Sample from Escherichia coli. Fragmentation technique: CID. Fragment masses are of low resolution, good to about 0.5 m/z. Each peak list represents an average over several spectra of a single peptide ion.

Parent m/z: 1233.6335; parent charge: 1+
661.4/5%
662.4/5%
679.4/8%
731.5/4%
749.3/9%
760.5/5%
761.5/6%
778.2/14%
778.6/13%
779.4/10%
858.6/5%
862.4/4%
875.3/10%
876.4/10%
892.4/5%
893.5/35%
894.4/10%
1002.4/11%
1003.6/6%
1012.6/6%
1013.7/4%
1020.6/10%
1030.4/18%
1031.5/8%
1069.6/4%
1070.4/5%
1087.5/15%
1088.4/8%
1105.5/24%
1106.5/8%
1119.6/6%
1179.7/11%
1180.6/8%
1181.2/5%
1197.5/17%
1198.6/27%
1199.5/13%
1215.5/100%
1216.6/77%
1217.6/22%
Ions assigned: 749.3 y7; 1020.6 y10 +GTI; 1119.6 y11 +V; 679.4 b7; 778.6 b8 +V; 893.5 b9 +D; 1030.4 b10 +H; 1087.5 b11 +G; 661.4 b7-H2O; 760.5 b8-H2O; 875.3 b9-H2O; 1012.6 b10-H2O; 1069.6 b11-H2O; 1002.4 a10 or y10-H2O; 1215.5 prec-H2O; 894.4 b9 M+1; 1013.7 b10-H2O M+1; 1031.5 b10 M+1; 1088.4 b11 M+1
Likeliest peptide: NVGTIGHVDHGK (0.99)
PTMs: none; Calculated mass: 1232.6262 Da; Matched intensity: 50%; Cleavages seen: 8 of 11